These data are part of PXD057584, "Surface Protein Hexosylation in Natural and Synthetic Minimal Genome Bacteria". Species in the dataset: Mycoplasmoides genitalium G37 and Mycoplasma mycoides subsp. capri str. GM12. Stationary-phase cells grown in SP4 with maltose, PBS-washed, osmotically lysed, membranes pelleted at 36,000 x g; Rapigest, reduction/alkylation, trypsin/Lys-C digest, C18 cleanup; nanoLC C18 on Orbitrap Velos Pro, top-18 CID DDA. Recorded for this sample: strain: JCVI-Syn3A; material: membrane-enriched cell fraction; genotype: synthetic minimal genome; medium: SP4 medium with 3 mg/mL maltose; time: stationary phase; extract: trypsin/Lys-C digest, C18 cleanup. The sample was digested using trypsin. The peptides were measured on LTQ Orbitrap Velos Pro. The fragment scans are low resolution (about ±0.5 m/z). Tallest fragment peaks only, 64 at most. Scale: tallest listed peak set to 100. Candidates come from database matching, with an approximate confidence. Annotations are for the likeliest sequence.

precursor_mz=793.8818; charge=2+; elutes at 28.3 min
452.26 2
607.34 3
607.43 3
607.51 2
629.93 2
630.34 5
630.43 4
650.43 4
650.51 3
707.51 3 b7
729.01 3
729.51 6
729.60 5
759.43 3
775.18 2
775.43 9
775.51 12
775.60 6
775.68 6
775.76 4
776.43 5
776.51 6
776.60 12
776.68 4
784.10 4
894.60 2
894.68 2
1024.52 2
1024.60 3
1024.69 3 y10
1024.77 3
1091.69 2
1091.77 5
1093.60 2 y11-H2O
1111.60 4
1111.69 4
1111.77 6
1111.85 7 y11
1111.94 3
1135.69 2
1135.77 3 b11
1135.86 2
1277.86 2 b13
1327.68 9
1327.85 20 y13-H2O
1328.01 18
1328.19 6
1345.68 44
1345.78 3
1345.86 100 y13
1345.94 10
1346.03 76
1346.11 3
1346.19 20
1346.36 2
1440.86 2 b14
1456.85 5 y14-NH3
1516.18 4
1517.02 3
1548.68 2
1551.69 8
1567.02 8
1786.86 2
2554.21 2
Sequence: IQPHSGSQANDAAYK (prob. 75%)